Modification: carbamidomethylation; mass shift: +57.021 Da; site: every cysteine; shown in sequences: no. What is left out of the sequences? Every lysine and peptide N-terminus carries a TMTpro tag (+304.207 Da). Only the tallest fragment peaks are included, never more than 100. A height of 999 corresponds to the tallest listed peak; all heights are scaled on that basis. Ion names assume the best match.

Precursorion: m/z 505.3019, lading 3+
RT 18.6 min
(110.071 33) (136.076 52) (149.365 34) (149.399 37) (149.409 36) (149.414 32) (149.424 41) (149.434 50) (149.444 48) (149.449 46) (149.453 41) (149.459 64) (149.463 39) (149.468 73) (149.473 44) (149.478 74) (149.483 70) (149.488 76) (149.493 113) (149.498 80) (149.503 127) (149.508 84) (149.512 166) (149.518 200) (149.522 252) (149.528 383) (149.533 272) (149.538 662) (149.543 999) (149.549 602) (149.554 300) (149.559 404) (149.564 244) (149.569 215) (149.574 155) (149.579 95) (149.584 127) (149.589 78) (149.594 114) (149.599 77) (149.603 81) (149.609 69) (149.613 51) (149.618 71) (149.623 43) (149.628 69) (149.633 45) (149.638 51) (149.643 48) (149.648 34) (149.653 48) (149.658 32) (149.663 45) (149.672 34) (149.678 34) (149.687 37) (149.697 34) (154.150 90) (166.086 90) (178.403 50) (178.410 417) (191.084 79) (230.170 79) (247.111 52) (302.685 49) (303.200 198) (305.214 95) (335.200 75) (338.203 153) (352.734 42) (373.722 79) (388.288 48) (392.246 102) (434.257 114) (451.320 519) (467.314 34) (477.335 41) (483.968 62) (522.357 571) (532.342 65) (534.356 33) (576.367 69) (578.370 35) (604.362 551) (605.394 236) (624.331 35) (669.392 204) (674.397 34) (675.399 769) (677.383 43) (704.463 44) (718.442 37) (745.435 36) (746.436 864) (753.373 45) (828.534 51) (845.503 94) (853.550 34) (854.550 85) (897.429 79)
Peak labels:
451.32 y(1)
522.36 y(2)
669.39 y(3)
335.20 y(3)^2
434.26 b(1)
604.36 b(3)
675.40 b(4)
746.44 b(5)
845.50 b(6)
605.39 y(3)-CH4SO
303.20 y(3)-CH4SO^2
704.46 y(4)-CH4SO
576.37 a(3)
718.44 a(5)
483.97 prec-CH4SO^3
305.21 cleaved tag
Likeliest peptide: EAVAAVM[Oxidation]AK - confident
PTMs: oxidation on M7
Calculated monoisotopic mass: 1512.8831 Da
Precursor mass error: +0.5 ppm
Explained intensity: 32%
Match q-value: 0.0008
Termini: one end was not made by the enzyme
Order not shown by the fragments: A2-V3

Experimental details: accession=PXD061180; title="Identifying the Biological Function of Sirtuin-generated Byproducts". The sample was sourced from Homo sapiens. Recorded for this sample: strain: HCT116; material: cell lysate; extract: soluble fraction after 48-58 °C heat gradient; multiplexed treatments: water control, O-acetyl-ADP-ribose, ADP-ribose, nicotinamide, NAD, AMP (1 mM each). Proteins were digested with trypsin. Precursors were fragmented using HCD; instrument: Orbitrap Fusion Lumos.